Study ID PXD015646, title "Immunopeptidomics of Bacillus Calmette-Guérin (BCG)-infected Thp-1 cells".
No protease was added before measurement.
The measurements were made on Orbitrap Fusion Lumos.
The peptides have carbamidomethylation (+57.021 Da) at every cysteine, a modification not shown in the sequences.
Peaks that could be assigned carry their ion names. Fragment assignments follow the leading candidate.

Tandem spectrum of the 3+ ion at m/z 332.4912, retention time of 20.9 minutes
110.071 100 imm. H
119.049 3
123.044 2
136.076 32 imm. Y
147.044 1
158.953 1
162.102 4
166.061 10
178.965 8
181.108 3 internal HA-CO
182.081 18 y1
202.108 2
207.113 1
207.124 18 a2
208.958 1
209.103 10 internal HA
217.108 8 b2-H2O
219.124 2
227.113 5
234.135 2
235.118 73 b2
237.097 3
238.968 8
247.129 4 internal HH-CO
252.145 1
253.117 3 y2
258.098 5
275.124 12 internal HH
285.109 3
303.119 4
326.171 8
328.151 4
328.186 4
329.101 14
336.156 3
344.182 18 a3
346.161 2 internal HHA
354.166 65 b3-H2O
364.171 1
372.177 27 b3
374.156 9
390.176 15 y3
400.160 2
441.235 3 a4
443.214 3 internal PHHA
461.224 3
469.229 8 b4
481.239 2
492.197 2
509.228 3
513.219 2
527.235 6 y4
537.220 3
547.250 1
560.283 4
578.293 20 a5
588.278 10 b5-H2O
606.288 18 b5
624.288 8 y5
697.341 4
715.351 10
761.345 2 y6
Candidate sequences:
- HPHPHHAY | 0.99
Elemental formula: C46H58N16O10
Theoretical neutral mass: 994.4522 Da
Precursor error: -0.4 ppm
Intensity explained: 77%
From protein: Transcription factor MafB (MAFB, Q9Y5Q3)
Protein positions: 138-145
Measured neutral mass: 994.452 Da
Residues whose order the peaks leave open: H1-P2